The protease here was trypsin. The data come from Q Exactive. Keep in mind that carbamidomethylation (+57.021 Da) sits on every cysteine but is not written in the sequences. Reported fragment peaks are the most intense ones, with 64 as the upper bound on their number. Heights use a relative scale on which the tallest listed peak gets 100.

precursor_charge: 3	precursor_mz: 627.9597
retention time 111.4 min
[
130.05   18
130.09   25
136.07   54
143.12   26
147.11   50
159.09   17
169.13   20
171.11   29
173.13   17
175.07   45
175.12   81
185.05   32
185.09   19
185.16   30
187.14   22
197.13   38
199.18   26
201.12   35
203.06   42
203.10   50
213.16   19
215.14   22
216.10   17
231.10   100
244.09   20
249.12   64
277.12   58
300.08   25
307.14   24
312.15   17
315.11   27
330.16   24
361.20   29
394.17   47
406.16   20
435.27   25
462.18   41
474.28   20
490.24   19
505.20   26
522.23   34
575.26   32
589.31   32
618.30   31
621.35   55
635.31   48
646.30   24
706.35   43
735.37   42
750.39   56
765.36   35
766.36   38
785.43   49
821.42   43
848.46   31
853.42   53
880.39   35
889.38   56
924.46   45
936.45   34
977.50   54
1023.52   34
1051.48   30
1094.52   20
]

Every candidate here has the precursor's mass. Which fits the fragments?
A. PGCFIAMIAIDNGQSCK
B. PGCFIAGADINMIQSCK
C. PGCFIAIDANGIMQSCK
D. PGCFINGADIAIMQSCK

It's B: PGCFIAGADINMIQSCK. Matched b and y ions by option: 8 for A, 12 for B, 9 for C and 8 for D.

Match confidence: 0.99
What each peak is: 147.11 y(1) +K; 307.14 y(2) +C; 394.17 y(3) +S; 522.23 y(4) +Q; 635.31 y(5) +I; 766.36 y(6) +M; 880.39 y(7) +N; 315.11 b(3) +PGC; 462.18 b(4) +F; 575.26 b(5) +I; 646.30 b(6) +A; 889.38 b(9) +GAD; 130.09 y(1)-NH3; 505.20 y(4)-NH3; 244.09 int GAD